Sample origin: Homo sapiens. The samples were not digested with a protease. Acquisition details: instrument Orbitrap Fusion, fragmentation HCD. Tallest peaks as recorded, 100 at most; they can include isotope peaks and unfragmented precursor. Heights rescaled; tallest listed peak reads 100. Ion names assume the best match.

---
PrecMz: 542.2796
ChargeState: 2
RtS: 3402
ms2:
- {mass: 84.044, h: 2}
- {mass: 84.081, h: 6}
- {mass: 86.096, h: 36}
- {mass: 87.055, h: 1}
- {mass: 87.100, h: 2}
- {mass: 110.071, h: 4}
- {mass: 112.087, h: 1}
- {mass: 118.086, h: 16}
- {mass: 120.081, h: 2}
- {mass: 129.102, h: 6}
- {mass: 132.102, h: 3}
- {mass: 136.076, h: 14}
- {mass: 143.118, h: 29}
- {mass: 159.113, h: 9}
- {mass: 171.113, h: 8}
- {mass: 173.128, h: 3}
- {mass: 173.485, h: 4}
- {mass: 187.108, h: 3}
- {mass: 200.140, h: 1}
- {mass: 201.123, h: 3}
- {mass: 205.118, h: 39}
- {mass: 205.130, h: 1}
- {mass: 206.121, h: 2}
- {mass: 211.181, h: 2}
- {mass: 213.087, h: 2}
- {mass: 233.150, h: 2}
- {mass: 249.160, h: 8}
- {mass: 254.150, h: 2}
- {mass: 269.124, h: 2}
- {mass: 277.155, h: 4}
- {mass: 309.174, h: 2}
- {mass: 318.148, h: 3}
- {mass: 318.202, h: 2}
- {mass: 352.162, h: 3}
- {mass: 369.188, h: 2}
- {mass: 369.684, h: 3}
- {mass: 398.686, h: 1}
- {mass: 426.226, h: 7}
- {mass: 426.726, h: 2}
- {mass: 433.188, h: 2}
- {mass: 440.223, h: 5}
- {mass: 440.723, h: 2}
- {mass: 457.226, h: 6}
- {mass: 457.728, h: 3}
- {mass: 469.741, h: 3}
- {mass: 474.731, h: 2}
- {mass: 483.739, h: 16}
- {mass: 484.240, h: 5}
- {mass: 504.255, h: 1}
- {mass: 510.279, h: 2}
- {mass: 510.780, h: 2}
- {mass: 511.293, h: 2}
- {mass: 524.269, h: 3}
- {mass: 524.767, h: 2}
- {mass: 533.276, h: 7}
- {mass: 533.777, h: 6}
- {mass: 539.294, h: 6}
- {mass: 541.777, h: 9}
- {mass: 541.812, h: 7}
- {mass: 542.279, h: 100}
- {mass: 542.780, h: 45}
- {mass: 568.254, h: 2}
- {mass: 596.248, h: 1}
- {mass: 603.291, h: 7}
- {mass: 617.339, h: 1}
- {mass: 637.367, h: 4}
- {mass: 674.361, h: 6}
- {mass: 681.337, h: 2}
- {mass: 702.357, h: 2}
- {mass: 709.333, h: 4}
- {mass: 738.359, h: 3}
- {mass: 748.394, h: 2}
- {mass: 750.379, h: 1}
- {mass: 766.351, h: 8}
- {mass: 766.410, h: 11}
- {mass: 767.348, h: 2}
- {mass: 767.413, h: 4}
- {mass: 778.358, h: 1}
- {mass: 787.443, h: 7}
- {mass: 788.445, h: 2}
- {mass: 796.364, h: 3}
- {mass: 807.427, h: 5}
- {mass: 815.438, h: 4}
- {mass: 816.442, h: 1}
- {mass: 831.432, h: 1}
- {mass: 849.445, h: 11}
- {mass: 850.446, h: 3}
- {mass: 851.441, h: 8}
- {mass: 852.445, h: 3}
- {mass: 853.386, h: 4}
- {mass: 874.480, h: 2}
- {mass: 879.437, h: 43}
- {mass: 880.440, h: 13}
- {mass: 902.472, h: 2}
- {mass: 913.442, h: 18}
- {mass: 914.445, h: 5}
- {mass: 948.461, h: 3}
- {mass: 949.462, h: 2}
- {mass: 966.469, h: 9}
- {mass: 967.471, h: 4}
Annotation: y1 +V = 118.086; y2 +S = 205.118; y3 +L = 318.202; y5 +RY = 637.367; y6 +E = 766.410; y7 +M(ox) = 913.442; y7^2 = 457.226; b2 +GL = 171.113; b3 +M(ox) = 318.148; b5 +ER = 603.291; b6 +Y = 766.351; b7 +L = 879.437; b7^2 = 440.223; b8 +S = 966.469; b8^2 = 483.739; y2-18 = 187.108; y6-18 = 748.394; y7-64 = 849.445; b3-64 = 254.150; b5-64 = 539.294; b6-64 = 702.357; b7-64 = 815.438; b8-64 = 902.472; b8-18 = 948.461; b8-18^2 = 474.731; a2 = 143.118; a6 = 738.359; a7 = 851.441; precursor-64^2 = 510.279; precursor-18^2 = 533.276; precursor^2 = 542.279; int LS-28 = 173.128; int LS = 201.123; int YL-28 = 249.160; int YL = 277.155; int M(ox)ER = 433.188; int M(ox)ERY = 596.248; immonium E-18 = 84.044; immonium L/I = 86.096; immonium R-17 = 112.087; immonium Y = 136.076; immonium L/I iso1 = 87.100; y2 iso1 = 206.121; b7^2 iso1 = 440.723; y7^2 iso1 = 457.728; b8^2 iso1 = 484.240; precursor-64^2 iso1 = 510.780; precursor-18^2 iso1 = 533.777; precursor^2 iso1 = 542.780; b6 iso1 = 767.348; y6 iso1 = 767.413; b7-64 iso1 = 816.442; y7-64 iso1 = 850.446; a7 iso1 = 852.445; b7 iso1 = 880.440; y7 iso1 = 914.445; b8-18 iso1 = 949.462; b8 iso1 = 967.471
Hits:
1. GLM(ox)ERYLSV, high, 99%
Molecular formula: C47H78N12O15S
Theoretical neutral mass: 1082.5430 Da
Intensity explained: 81%
From protein: Microtubule organization protein AKNA (AKNA, Q7Z591)
Protein positions: 760-768
Protein's organism: Homo sapiens
Stretches of unproven order: G1-L2